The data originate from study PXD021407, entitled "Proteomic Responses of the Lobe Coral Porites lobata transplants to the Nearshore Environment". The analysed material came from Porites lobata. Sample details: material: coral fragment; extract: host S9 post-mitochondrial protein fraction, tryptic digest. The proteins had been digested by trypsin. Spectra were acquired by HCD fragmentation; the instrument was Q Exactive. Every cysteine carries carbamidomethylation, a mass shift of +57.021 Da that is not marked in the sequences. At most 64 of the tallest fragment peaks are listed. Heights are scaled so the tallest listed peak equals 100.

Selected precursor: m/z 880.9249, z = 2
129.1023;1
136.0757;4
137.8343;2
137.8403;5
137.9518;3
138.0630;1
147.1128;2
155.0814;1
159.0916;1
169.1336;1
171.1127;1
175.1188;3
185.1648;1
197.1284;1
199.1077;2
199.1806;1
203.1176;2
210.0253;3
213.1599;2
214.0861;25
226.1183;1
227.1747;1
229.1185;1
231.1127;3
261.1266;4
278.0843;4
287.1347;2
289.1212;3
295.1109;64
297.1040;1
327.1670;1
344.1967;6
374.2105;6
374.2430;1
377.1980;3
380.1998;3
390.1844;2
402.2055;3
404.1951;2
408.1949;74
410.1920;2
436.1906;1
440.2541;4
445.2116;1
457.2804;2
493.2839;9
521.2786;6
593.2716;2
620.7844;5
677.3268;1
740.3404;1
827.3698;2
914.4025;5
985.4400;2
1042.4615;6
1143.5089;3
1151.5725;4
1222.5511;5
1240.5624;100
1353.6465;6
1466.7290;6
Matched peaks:
y_1 +R 175.1188
y_3 +AM 377.1980
y_5 +SE 593.2716
y_6 +F 740.3404
y_7 +S 827.3698
y_8 +S 914.4025
y_9 +A 985.4400
y_10 +G 1042.4615
y_11 +T 1143.5089
y_12 +P 1240.5624
y_12(2+) 620.7844
y_13 +L 1353.6465
y_13(2+) 677.3268
y_14 +L 1466.7290
b_2 +FM[+15.9949] 295.1109
b_3 +L 408.1949
b_4 +L 521.2786
y_12-H2O 1222.5511
b_2-CH4SO 231.1127
b_3-CH4SO 344.1967
b_3-H2O 390.1844
b_4-CH4SO 457.2804
a_3 380.1998
a_4 493.2839
int(PT-CO) 171.1127
int(PT) 199.1077
int(LL-CO) 199.1806
int(LL) 227.1747
int(M[+15.9949]L) 261.1266
int(PTGA) 327.1670
int(M[+15.9949]LL) 374.2105
Likeliest peptide: FM[+15.9949]LLPTGASSFSEAMR
Probability: 99%
Close rivals: none close
Mods: oxidation on M2
Chemical formula: C77H121N19O24S2
Calculated mass: 1759.8273 Da
Explained intensity: 79%
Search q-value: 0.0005
Cleavage: one end was not made by the enzyme
Order not shown by the fragments: F1-M2, S12-E13, A14-M15